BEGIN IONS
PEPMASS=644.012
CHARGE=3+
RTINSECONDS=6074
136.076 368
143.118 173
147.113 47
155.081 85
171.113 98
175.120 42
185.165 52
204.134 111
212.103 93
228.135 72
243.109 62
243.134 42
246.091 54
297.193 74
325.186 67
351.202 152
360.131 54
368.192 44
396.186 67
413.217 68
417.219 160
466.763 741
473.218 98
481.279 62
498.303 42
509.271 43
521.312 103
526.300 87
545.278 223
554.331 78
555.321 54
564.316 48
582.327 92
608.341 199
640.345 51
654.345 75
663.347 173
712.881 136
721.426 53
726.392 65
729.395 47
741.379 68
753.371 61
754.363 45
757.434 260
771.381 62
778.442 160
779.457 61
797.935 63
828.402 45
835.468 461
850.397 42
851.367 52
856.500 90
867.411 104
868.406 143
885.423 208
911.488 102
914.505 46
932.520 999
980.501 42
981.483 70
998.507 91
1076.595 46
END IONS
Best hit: GLGGQLGGMNLPGGLSGLFGK 0.99
PTMs: none
Elemental formula: C85H140N24O25S
Theoretical neutral mass: 1929.0142 Da
Matched intensity: 64%
Bonds covered: 16 of 20
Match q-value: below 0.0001
Source protein: Signal recognition particle protein (ffh, A1B8V0)
Position in protein: 477-497
Protein's organism: Paracoccus denitrificans
Observed mass: 1929.014 Da
Order not shown by the fragments: G1-L2, G4-Q5, G17-L18
Explained peaks: y10 = 932.520, y10^2 = 466.763, y9 = 835.468, b10 = 885.423, y6 = 608.341, a2 = 143.118, y8 = 778.442, y3 = 351.202, b10-NH3 = 868.406, y2 = 204.134, b10-H2O = 867.411, y5 = 521.312, b2 = 171.113, int. PGG = 212.103, b11 = 998.507, b6 = 526.300, int. PG = 155.081, b3 = 228.135, b11-NH3 = 981.483, b5 = 413.217, int. NLP = 325.186, b5-NH3 = 396.186, int. GGQ = 243.109, b9 = 771.381, b9-H2O = 753.371, int. MN = 246.091, int. GGMN = 360.131, y7 = 721.426, b8 = 640.345, y1 = 147.113, y10-H2O = 914.505, b6-NH3 = 509.271, a6 = 498.303, b11-H2O = 980.501
Likely also present: QALEIADIGYVLVQGANR (3+), giving y1 = 175.120, y4 = 417.219, y5 = 545.278, b7 = 741.379, y7 = 757.434, y8 = 856.500, b9 = 911.488

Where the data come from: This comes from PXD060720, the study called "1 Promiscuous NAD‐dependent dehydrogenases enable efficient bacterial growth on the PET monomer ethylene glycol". The sample was obtained from Paracoccus denitrificans SD1. Sample conditions: material: cells. The protein sample was treated with trypsin for digestion. Acquisition: HCD on Orbitrap Exploris 480.